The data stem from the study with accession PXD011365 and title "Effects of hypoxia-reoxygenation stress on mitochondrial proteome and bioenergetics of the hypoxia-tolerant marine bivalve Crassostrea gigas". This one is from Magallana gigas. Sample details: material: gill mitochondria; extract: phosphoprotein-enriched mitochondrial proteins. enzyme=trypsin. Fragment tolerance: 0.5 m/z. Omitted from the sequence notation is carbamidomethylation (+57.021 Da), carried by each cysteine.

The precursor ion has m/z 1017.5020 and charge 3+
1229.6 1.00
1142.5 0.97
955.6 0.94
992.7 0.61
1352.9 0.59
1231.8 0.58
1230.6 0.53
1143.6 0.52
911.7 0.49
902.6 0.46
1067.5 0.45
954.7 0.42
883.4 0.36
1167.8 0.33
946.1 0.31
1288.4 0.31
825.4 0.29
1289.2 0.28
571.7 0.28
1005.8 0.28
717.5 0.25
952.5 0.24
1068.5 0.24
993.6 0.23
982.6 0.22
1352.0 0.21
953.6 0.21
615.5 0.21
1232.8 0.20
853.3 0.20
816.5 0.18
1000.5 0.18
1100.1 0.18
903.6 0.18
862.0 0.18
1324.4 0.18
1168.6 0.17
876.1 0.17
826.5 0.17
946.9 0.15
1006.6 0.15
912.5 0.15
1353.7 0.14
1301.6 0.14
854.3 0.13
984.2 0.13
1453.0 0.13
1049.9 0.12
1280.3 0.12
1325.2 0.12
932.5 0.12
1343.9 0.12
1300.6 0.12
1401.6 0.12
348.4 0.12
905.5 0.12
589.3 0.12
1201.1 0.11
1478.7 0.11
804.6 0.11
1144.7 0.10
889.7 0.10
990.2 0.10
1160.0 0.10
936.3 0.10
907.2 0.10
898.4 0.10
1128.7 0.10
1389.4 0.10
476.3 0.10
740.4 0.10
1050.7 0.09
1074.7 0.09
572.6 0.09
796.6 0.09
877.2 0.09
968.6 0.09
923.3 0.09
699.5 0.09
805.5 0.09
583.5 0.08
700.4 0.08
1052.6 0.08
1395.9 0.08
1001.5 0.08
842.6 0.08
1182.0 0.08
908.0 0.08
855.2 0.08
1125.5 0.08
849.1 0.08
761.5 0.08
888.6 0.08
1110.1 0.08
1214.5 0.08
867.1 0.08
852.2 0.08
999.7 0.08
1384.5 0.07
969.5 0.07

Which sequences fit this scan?
RYASDFIVDPWGLETASPNDVQLQSNK (firm, 99%)

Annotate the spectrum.
y4 (476.3), y5 (589.3), y11²⁺ (615.5), y6 (717.5), b6 (740.4), y7 (816.5), b14²⁺ or a7 (825.4), b15-H2O²⁺ (867.1), b15²⁺ (876.1), b16-H2O²⁺ (902.6), b16²⁺ (911.7), b17-H2O²⁺ (946.1), b8 (952.5), b17²⁺ (954.7), y18²⁺ (992.7), b9 (1067.5), b9 13C (1068.5), y10-NH3 (1125.5), y10 (1142.5), y10 13C (1143.6), b21²⁺ (1167.8), y11 (1229.6), y11 13C (1230.6), b22²⁺ (1231.8), b23²⁺ (1288.4), y12 (1300.6), b25²⁺ (1395.9), y13 (1401.6), b26²⁺ (1453.0)

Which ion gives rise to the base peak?
The peak at m/z 1229.6 is assigned to y11, which represents the last 11 residues (SPNDVQLQSNK), charge 1+.

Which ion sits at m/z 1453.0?
m/z 1453.0 is b26²⁺: the first 26 residues (RYASDFIVDPWGLETASPNDVQLQSN), charge 2+.

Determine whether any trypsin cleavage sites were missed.
The number of missed sites is 1: after R1.

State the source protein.
Transporter (CGI_10011255, K1RLB2), residues 629 to 655.